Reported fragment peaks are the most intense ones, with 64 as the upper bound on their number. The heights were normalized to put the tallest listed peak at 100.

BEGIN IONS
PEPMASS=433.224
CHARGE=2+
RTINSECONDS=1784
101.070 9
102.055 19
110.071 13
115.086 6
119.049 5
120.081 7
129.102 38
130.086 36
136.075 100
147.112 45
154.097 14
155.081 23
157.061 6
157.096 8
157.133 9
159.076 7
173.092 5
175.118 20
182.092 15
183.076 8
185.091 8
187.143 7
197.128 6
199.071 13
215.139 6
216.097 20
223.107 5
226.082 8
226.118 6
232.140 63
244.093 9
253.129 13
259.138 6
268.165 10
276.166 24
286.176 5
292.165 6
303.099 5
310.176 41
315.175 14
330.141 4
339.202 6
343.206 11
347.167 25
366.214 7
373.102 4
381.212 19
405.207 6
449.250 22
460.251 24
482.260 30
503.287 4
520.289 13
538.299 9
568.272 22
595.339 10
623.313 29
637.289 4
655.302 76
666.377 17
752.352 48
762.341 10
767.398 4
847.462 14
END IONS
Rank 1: IPSYETR, 0.99
Elemental formula: C38H60N10O13
Theoretical neutral mass: 864.4341 Da
Intensity explained: 30%
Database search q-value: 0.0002
Marked peaks:
136.075 imm. Y
655.302 y5
752.352 y6
276.166 y2
568.272 y4
175.118 y1
102.055 imm. E
259.138 y2-NH3
405.207 y3
637.289 y5-H2O
Looks chimeric with: QAALTAYK (2+, m/z 433.24): y1 147.112, y2 310.176, y3 381.212, y4 482.260, y5 595.339, y6 666.377

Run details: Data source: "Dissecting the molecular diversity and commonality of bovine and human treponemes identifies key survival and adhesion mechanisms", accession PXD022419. Experimental condition: material: cell pellet. The digesting enzyme was trypsin. The peptides were measured on Q Exactive.